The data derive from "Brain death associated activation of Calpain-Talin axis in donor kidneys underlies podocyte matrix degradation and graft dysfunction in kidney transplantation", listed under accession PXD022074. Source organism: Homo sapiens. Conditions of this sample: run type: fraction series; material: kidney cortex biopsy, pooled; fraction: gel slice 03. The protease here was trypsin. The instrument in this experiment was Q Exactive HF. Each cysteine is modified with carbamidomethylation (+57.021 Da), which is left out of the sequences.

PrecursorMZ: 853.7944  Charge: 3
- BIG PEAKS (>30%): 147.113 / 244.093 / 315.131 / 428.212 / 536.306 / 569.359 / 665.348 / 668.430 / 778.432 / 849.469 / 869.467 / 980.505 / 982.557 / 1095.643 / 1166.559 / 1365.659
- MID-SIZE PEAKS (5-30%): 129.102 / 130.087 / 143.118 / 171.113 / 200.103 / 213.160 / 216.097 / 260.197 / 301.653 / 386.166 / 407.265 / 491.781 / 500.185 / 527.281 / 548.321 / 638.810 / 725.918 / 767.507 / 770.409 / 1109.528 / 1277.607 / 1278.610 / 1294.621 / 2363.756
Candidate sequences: {"NEAIVKDVLLVAQGEMALEEFLK": 0.99}
Modified residues: none
Calculated mass: 2558.3666 Da
Precursor error: -2.0 ppm
Matched intensity: 87%
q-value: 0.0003
Interpreted peaks: 129.102 y_1-H2O; 130.087 y_1-NH3; 143.118 internal VA-CO; 147.113 y_1; 171.113 internal VA; 200.103 internal AQ; 213.160 internal IV; 216.097 a_2; 244.093 b_2; 260.197 y_2; 315.131 b_3; 386.166 internal AQGE; 407.265 y_3; 428.212 b_4; 491.781 b_9(2+); 527.281 b_5; 536.306 y_4; 548.321 b_10(2+); 638.810 y_11-H2O(2+); 665.348 y_5; 725.918 b_14(2+); 770.409 b_7; 778.432 y_6; 849.469 y_7; 869.467 b_8; 980.505 y_8; 982.557 b_9; 1095.643 b_10; 1166.559 y_10; 1277.607 y_11-NH3; 1278.610 y_11-NH3 13C; 1294.621 y_11; 1365.659 y_12